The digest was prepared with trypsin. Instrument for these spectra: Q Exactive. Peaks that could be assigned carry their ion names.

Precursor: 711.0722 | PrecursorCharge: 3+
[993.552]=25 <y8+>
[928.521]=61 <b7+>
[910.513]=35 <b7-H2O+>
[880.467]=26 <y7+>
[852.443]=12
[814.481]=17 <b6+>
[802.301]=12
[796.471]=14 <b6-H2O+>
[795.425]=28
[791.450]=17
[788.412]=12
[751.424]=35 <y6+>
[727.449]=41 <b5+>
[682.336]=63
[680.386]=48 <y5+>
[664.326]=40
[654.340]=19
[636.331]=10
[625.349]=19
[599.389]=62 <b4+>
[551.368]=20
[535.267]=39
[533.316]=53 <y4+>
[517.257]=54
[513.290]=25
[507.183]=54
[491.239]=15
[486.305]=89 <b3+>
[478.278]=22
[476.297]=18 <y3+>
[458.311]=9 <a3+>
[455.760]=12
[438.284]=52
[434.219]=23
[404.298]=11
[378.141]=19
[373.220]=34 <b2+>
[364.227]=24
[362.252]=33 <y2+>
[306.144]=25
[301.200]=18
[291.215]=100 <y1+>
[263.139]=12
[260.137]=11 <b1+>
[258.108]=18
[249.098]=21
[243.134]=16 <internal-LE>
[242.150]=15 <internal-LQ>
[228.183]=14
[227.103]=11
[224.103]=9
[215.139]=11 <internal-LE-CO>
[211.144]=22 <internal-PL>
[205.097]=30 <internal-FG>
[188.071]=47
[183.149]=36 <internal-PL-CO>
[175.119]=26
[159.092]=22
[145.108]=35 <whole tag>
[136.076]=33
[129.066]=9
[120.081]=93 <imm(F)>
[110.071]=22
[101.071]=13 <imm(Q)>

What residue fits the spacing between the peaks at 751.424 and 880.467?
gap=129.043; residue=glutamate (E); residue mass=129.043

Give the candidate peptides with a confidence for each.
[iTRAQ4plex]-DIILQSNPLLEAFGNAK[iTRAQ4plex] (high, 99%)

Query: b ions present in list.
b1, b2, b3, b4, b5, b6 and b7.

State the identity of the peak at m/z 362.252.
For m/z 362.252, the assignment is y2+: the last 2 residues (AK), charge 1+.

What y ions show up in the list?
y1, y2, y3, y4, y5, y6, y7 and y8.